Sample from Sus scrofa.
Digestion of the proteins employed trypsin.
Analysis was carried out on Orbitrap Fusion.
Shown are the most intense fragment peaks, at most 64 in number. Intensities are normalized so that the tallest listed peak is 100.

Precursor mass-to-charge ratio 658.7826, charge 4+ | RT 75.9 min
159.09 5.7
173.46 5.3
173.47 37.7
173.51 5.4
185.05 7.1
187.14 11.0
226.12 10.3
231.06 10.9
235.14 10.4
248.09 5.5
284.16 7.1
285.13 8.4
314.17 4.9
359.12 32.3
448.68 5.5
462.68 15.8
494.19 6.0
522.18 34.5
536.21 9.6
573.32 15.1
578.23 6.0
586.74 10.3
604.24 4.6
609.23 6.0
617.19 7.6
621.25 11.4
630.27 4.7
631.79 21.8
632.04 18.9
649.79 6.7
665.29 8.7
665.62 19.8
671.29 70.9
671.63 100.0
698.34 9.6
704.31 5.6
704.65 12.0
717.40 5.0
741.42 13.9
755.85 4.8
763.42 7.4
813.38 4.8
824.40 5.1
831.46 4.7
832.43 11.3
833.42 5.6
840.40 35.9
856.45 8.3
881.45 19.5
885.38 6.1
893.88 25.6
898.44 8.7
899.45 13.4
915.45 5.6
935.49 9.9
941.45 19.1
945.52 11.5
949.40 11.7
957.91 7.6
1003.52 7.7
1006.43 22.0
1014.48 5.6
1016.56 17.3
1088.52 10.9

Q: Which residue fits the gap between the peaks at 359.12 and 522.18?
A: Observed 163.06, residue mass 163.06, matched to tyrosine (Y).

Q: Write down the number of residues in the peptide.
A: It has 22 residues.

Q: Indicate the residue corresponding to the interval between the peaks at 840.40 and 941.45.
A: The gap equals 101.05 and corresponds to threonine (T), which has a residue mass of 101.05.

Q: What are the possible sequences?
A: {"DDQYVPQC[+58.0055]DDLGHFTPLQC[+58.0055]HGK": "near certain, 99%"}

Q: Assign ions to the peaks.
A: 231.06 (b2), 359.12 (b3), 494.19 (a4), 522.18 (b4), 617.19 (PQC[+58.0055]DD internal), 621.25 (b5), 630.27 (y5), 671.29 (y17 3+), 671.63 (y17 3+ 13C), 698.34 (y12 2+), 704.31 (y18 3+), 704.65 (y18 3+ 13C), 755.85 (y13 2+), 813.38 (y14 2+), 840.40 (y7), 885.38 (y15-NH3 2+), 893.88 (y15 2+), 941.45 (y8), 949.40 (y16-NH3 2+), 957.91 (y16 2+), 1006.43 (y17 2+), 1088.52 (y9)

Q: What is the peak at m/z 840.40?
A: m/z 840.40 is assigned as y7, that is, the last 7 residues (PLQCHGK), charge 1+.

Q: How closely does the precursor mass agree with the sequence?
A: The deviation from the calculated m/z of 658.7824 is +0.3 ppm.

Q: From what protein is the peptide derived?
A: Nidogen-2 (NID2, A0A8D1KR58), residues 1052 to 1073 (other genes whose proteins hold it: 5).